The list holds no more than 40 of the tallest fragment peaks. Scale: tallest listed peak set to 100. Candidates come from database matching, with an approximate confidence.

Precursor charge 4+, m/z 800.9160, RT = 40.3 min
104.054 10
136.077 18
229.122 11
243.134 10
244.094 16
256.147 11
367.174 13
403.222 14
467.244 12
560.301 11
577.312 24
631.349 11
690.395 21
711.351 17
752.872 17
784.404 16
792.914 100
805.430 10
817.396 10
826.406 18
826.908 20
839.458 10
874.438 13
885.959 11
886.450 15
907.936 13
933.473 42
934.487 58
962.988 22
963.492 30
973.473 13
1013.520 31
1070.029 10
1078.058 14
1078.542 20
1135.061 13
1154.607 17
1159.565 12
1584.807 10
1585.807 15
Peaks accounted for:
711.351	y6
839.458	y7
1154.607	y10
1584.807	y14
792.914	y14²⁺
885.959	y15²⁺
934.487	y16²⁺
962.988	y17²⁺
1013.520	y18²⁺
367.174	b3
577.312	b5
690.395	b6
805.430	b7
933.473	b8
467.244	b8²⁺
784.404	y14-NH3²⁺
229.122	internal LD
243.134	internal LE
244.094	internal DQ
963.492	y17²⁺ iso1
1585.807	y14 iso1
Interpretation: HQTPLLDQLETGPWPSFVSDIKQEAAHR (high, 90%)
PTMs: none
Chemical formula: C143H218N40O44
Bond coverage: 13 of 27
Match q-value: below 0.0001
Source protein: Dissimilatory-type sulfite reductase subunit alpha (dsrA, A0A4P6I528)
Order taken from the database: H1-T3, P4-L5, L9-E10, P15-V18, S19-I21, Q23-R28

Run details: Sample details: material: cells; genotype: wild type; treatment: electron donor: ethanol; dose: 20 mM; medium: sulfate basal medium with cobalt and vitamin B12; time: mid-exponential phase. enzyme=trypsin. Instrument: Orbitrap Exploris 480 (fragmentation by HCD).